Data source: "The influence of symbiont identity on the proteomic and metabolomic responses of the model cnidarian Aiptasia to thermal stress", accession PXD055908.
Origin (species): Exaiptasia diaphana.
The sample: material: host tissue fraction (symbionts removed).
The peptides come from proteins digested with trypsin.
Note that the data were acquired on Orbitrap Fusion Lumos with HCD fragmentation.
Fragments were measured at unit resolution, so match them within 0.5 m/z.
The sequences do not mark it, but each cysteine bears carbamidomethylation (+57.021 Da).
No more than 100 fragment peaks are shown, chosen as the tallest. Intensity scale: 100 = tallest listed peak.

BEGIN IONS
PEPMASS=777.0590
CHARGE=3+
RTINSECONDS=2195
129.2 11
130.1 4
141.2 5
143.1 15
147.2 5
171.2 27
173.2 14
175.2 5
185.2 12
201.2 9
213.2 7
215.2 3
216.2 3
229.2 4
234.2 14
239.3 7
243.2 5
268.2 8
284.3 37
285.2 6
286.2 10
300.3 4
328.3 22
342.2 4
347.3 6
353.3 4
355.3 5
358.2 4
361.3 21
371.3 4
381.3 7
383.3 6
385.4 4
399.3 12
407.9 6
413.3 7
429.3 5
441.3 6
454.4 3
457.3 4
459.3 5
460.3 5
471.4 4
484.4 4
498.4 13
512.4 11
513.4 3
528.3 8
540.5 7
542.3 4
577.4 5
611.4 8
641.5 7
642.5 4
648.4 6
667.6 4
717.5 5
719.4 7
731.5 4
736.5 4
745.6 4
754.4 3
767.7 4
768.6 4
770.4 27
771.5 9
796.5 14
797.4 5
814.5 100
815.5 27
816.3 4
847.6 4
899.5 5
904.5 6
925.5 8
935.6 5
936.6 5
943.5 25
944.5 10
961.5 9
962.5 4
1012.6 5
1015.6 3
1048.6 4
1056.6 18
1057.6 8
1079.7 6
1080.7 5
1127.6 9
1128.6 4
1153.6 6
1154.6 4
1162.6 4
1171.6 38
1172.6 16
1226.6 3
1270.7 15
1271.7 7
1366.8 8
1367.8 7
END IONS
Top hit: LATIPTGGGAVAASGGSGGGAAAAEETK (confidence 90%)
Chemical formula: C96H161N29O38
Monoisotopic mass: 2328.1557 Da
Matched intensity: 19%
Precursor neutral mass: 2328.155 Da
Order not fixed by the main ion series: L1-A2, P5-S14, A24-T27
Fragment ions:
y1 147.2
y5 577.4
y6 648.4
y7 719.4
y9 847.6
y10 904.5
y11 961.5
y12 1048.6
y14 1162.6
b2 185.2
b3 286.2
b4 399.3
b20 2+ 770.4
y1-H2O 129.2
y11-H2O 943.5
b3-H2O 268.2
b4-H2O 381.3
y11-H2O 13C 944.5
y11 13C 962.5